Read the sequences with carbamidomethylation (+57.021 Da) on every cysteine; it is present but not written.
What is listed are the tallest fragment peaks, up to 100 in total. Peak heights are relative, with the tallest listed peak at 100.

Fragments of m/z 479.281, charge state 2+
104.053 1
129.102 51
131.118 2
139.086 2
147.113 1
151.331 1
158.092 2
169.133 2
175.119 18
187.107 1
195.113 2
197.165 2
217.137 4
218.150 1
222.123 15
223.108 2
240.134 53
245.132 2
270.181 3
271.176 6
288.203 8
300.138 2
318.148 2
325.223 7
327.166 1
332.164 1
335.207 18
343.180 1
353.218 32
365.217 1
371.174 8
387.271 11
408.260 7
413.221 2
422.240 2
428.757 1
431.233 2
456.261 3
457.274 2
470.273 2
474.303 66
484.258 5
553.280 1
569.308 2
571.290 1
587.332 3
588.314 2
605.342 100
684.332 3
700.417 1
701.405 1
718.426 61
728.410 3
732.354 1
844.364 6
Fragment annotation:
175.119: y(1)
288.203: y(2)
387.271: y(3)
474.303: y(4)
605.342: y(5)
718.426: y(6)
240.134: b(2)
353.218: b(3)
484.258: b(4)
571.290: b(5)
158.092: y(1)-NH3
271.176: y(2)-NH3
457.274: y(4)-NH3
587.332: y(5)-H2O
588.314: y(5)-NH3
700.417: y(6)-H2O
701.405: y(6)-NH3
222.123: b(2)-H2O
223.108: b(2)-NH3
335.207: b(3)-H2O
553.280: b(5)-H2O
327.166: b(6)-NH3++
325.223: a(3)
456.261: a(4)
470.273: precursor-H2O++
187.107: int SV
217.137: int IM-CO
245.132: int IM
300.138: int MSV-H2O
318.148: int MSV
332.164: int IMS
431.233: int IMSV
104.053: immonium M
Best match: (pyro)-QKIMSVIR
Confidence: 99%
Bond coverage: 6 of 7; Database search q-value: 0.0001; Protein match: Sarcoplasmic/endoplasmic reticulum calcium ATPase 2 (ATP2A2, P16615); Location: 542-549; Organism: Homo sapiens
Likely interfering peptide: ICDFGFAK (2+, m/z 479.23): y(1) 147.113, y(2) 218.150, y(3) 365.217, y(4) 422.240, y(5) 569.308, y(6) 684.332, y(7) 844.364

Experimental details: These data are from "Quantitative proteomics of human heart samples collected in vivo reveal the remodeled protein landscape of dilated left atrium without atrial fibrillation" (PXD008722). The sample material stems from Homo sapiens. Sample details: material: right atrium biopsy; clinical group: mitral valve regurgitation; fraction: 8. Peptides were produced with trypsin as the protease. Instrument used: Q Exactive. Fragmentation used: HCD.